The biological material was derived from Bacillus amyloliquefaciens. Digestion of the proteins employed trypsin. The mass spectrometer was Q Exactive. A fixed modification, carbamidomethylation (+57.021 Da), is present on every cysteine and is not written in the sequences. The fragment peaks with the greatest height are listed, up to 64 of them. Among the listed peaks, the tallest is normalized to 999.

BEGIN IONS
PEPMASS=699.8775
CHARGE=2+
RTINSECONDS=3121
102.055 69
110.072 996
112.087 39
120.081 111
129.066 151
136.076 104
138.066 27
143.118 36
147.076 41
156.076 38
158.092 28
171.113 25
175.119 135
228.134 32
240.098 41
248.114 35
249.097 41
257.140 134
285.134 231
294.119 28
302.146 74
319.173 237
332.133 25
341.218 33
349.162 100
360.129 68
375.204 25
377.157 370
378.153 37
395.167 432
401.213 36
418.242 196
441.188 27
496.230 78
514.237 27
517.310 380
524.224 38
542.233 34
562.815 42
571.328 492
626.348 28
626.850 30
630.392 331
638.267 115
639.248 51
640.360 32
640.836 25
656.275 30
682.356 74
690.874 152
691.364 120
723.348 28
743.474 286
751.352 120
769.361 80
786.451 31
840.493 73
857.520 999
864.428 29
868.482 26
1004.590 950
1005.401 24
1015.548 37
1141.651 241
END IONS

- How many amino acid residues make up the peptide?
  Residues: 12.

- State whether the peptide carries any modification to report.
  No, none to report.

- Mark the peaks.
  175.119 = y1, 319.173 = y3, 418.242 = y4, 517.310 = y5, 630.392 = y6, 743.474 = y7, 857.520 = y8, 1004.590 = y9, 1141.651 = y10, 571.328 = y10²⁺, 395.167 = b3, 542.233 = b4, 656.275 = b5, 769.361 = b6, 158.092 = y1-NH3, 302.146 = y3-NH3, 401.213 = y4-NH3, 840.493 = y8-NH3, 562.815 = y10-NH3²⁺, 626.348 = y11-H2O²⁺, 626.850 = y11-NH3²⁺, 240.098 = b2-H2O, 377.157 = b3-H2O, 524.224 = b4-H2O, 638.267 = b5-H2O, 639.248 = b5-NH3, 751.352 = b6-H2O, 864.428 = b7-H2O, 102.055 = a1, 514.237 = a4, 690.874 = prec-H2O²⁺, 691.364 = prec-NH3²⁺, 228.134 = internal NL, 257.140 = internal HF-CO, 285.134 = internal HF, 341.218 = internal NLI, 375.204 = internal FNL, 110.072 = imm(H), 112.087 = imm(R-NH3), 120.081 = imm(F)

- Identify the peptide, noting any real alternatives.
  1. EQHFNLIVVGSR, probability 0.99

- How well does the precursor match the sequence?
  The calculated m/z equals 699.8781; accordingly, the error equals -0.8 ppm.